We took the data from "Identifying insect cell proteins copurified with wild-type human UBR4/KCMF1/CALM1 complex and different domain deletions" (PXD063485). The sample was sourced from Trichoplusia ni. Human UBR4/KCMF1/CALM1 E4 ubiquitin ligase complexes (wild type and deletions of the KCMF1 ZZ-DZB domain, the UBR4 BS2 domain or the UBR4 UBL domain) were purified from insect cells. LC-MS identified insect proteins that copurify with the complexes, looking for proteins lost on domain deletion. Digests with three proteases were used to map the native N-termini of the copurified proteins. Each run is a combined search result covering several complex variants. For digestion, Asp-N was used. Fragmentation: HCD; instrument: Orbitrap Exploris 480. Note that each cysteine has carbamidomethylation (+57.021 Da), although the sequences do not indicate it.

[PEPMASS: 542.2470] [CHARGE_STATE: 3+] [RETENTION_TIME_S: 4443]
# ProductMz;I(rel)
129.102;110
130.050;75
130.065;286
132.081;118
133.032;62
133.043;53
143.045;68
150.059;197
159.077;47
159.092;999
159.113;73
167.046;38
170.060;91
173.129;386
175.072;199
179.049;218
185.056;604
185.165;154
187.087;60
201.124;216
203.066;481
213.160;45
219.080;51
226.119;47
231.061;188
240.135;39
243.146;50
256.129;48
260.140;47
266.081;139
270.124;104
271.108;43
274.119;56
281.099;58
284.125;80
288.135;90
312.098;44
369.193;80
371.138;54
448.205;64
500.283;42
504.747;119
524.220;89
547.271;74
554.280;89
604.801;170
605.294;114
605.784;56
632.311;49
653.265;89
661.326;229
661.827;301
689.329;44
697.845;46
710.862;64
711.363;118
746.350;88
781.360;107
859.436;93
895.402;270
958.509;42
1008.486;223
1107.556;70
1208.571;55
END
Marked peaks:
mz,ion
150.06,y1 +M
281.10,y2 +M
524.22,y4 +KD
653.27,y5 +E
781.36,y6 +K
895.40,y7 +N
448.21,y7 2+
1008.49,y8 +I
504.75,y8 2+
1107.56,y9 +V
554.28,y9 2+
604.80,y10 2+ +T
697.85,y11 2+ +W
231.06,b2 +DD
689.33,y11-NH3 2+
746.35,y12-H2O 2+
203.07,a2
500.28,int. NKEK
159.09,immonium W
Call: DDWTVINKEKDMM (firm, 99%)
Chemical formula: C69H109N17O24S2 | Mass error: -5.0 ppm | Backbone bonds with an ion: 10 of 12 | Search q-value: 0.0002 | Protein match: Sequestosome-1-like isoform X1 (LOC113496361, A0A7E5VT66) | Residues: 420-432 | Organism: Trichoplusia ni | Precursor neutral mass: 1623.719 Da | Order taken from the database: K10-D11